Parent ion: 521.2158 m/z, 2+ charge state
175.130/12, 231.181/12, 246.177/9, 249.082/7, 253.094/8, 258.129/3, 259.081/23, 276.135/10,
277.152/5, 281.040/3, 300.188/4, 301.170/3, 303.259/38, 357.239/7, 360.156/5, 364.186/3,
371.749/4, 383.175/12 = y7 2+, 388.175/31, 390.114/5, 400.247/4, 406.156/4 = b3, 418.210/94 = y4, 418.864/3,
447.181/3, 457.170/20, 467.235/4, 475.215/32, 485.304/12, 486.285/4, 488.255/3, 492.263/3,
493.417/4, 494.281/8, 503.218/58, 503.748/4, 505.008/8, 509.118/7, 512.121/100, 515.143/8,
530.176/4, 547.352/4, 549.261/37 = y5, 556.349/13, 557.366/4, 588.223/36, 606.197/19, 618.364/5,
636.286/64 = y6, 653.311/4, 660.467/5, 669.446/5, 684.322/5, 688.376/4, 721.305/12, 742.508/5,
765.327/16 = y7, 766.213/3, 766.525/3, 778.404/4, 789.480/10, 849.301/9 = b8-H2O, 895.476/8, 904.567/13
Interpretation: EFESMDGAR
Certainty: 99%
Mods: none; Calculated mass: 1040.4233 Da; Precursor error: -6.0 ppm; Explained intensity: 27%; Backbone bonds with an ion: 4 of 8; From protein: ATP-grasp domain-containing protein (AB1Y20_020128, A0AB34JWF2); Species: Prymnesium parvum

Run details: The sample under study is from Prymnesium parvum. Proteins were proteolysed with trypsin. MS/MS on Orbitrap Fusion, fragmentation by CID.